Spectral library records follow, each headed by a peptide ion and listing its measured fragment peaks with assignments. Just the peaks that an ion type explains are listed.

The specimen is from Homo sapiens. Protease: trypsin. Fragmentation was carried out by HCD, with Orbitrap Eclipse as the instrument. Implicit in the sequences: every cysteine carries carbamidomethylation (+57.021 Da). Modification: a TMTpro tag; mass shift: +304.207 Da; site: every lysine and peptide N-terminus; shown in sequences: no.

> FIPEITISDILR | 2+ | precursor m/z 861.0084
175.118 ; intensité 295 y1+,
271.175 ; intensité 101 y2-NH3+,
288.202 ; intensité 53 y2+,
305.213 ; intensité 145 whole tag,
316.149 ; intensité 56 int. ISD,
340.185 ; intensité 155 int. IPE,
401.285 ; intensité 634 y3+,
424.286 ; intensité 337 a1+,
441.233 ; intensité 101 int. PEIT,
452.281 ; intensité 948 b1+,
516.312 ; intensité 47 y4+,
537.370 ; intensité 130 a2+,
565.365 ; intensité 485 b2+,
716.427 ; intensité 52 y6+,
791.459 ; intensité 158 b4+,
817.476 ; intensité 90 y7+,
904.542 ; intensité 73 b5+,
930.558 ; intensité 219 y8+,
987.577 ; intensité 59 b6-H2O+,
1005.589 ; intensité 54 b6+,
1138.641 ; intensité 60 y10-H2O+,
1139.625 ; intensité 48 y10-NH3+,
1156.651 ; intensité 1000 y10+,
1269.735 ; intensité 243 y11+
Match confidence: 0.99

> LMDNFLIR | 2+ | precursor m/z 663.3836
120.081 ; intensité 416 imm F,
158.092 ; intensité 139 y1-NH3+,
175.119 ; intensité 1000 y1+,
271.176 ; intensité 188 y2-NH3+,
288.203 ; intensité 127 y2+,
305.214 ; intensité 349 whole tag,
361.118 ; intensité 91 int. MDN,
375.202 ; intensité 187 int. NFL,
377.146 ; intensité 75 int. DNF,
384.260 ; intensité 93 y3-NH3+,
390.303 ; intensité 211 a1+,
401.287 ; intensité 128 y3+,
418.299 ; intensité 505 b1+,
490.229 ; intensité 79 int. DNFL,
508.186 ; intensité 78 int. MDNF,
549.339 ; intensité 165 b2+,
645.372 ; intensité 177 y5-NH3+,
777.428 ; intensité 113 y6+,
778.409 ; intensité 635 b4+,
897.482 ; intensité 235 a5+,
908.464 ; intensité 201 y7+,
925.477 ; intensité 524 b5+,
1038.561 ; intensité 176 b6+
Match confidence: 0.99

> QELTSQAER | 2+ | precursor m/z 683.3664
158.092 ; intensité 111 y1-NH3+,
175.118 ; intensité 1000 y1+,
287.134 ; intensité 158 y2-NH3+,
304.160 ; intensité 99 y2+,
305.213 ; intensité 192 whole tag,
358.171 ; intensité 143 y3-NH3+,
375.197 ; intensité 163 y3+,
405.277 ; intensité 108 a1+,
433.272 ; intensité 418 b1+,
503.255 ; intensité 112 y4+,
534.319 ; intensité 83 a2+,
562.314 ; intensité 551 b2+,
590.287 ; intensité 167 y5+,
647.402 ; intensité 86 a3+,
674.361 ; intensité 392 p-H2O++,
674.853 ; intensité 240 p-NH3++,
675.397 ; intensité 480 b3+,
691.334 ; intensité 226 y6+,
758.433 ; intensité 106 b4-H2O+,
776.444 ; intensité 410 b4+,
804.418 ; intensité 627 y7+,
845.465 ; intensité 131 b5-H2O+,
863.475 ; intensité 188 b5+,
933.460 ; intensité 541 y8+,
973.523 ; intensité 101 b6-H2O+,
991.533 ; intensité 198 b6+,
1062.570 ; intensité 174 b7+
Match confidence: 0.99